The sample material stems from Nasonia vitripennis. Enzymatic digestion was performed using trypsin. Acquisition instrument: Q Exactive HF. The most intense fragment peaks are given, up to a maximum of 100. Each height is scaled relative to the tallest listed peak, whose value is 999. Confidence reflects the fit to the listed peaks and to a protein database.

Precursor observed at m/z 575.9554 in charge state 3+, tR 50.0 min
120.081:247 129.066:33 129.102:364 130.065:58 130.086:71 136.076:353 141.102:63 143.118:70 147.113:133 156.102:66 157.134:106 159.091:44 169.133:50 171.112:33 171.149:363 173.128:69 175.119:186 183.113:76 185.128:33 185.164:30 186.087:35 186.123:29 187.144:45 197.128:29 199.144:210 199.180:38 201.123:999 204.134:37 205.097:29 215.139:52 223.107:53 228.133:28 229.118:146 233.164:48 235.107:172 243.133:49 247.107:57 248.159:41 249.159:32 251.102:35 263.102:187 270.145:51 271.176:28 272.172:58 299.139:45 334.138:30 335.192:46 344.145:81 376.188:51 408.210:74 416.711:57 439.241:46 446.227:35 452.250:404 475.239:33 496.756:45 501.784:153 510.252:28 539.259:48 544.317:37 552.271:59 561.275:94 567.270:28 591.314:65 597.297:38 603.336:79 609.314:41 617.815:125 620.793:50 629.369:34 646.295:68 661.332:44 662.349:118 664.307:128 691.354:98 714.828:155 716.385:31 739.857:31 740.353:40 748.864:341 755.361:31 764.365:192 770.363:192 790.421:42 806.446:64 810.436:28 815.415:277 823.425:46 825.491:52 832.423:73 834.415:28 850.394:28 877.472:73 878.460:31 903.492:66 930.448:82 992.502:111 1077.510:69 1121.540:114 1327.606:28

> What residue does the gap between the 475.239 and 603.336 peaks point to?
Difference 128.097, in line with lysine (K) (residue mass 128.095).

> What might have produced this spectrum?
VVVTSYFDPDKYHR
Confidence: confident, 99%
Alternatives: none in contention

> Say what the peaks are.
175.12,y1
475.24,y3
603.34,y4
815.42,y6
408.21,y6^2+
930.45,y7
1077.51,y8
539.26,y8^2+
620.79,y9^2+
1327.61,y10
664.31,y10^2+
714.83,y11^2+
764.37,y12^2+
199.14,b2
755.36,y12-18^2+
171.15,a2
120.08,imm F
136.08,imm Y
Likely co-fragmented peptide: DIDFLEDSKAQQSTK, 3+, precursor 575.62. Ions: y1 147.11, b2 229.12, y2 248.16, y3 335.19, b3 344.15, y5 591.31, y6 662.35, y8 877.47, y9 992.50, y10 1121.54